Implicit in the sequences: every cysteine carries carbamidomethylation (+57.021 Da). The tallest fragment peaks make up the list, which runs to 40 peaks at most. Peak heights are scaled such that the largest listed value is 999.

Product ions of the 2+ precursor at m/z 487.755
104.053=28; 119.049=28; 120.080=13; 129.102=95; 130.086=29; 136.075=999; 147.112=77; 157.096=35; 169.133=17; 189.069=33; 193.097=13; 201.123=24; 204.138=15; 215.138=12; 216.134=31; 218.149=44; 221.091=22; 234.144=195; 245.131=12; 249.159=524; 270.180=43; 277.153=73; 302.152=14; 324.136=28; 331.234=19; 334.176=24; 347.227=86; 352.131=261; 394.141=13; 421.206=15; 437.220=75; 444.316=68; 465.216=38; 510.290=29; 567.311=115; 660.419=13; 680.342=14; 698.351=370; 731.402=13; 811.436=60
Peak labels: {"136.08": "imm(Y)", "249.16": "a2", "698.35": "y6", "352.13": "internal-MGY", "234.14": "y2", "567.31": "y5", "129.10": "y1-H2O", "347.23": "y3", "147.11": "y1", "437.22": "a4", "277.15": "b2", "811.44": "y7", "465.22": "b4", "189.07": "internal-MG", "216.13": "y2-H2O", "130.09": "y1-NH3", "510.29": "y4", "104.05": "imm(M)", "334.18": "internal-GYI", "201.12": "internal-IS", "221.09": "internal-GY", "421.21": "internal-GYIS", "302.15": "internal-IMG", "680.34": "y6-H2O", "193.10": "internal-GY-CO", "245.13": "internal-IM"}
Best hit: YIMGYISK
Estimated confidence: 99%
Elemental formula: C46H71N9O12S; Monoisotopic mass: 973.4943 Da; Matched intensity: 90%; Backbone bonds with an ion: 7 of 7; Protein's organism: Homo sapiens; Measured neutral mass: 973.495 Da; Order not shown by the fragments: none

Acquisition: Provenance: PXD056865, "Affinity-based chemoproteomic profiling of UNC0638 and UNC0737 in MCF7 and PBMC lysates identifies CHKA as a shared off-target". Origin (species): Homo sapiens. Recorded for this sample: strain: peripheral blood mononuclear cells; material: whole cell lysate; extract: affinity pull-down on immobilised UNC0965 (biotinylated UNC0638). Peptides were produced with trypsin as the protease. Data acquired on Q Exactive. Peaks come from MaxQuant's processed lists, in which most multiply charged fragments are given as 1+.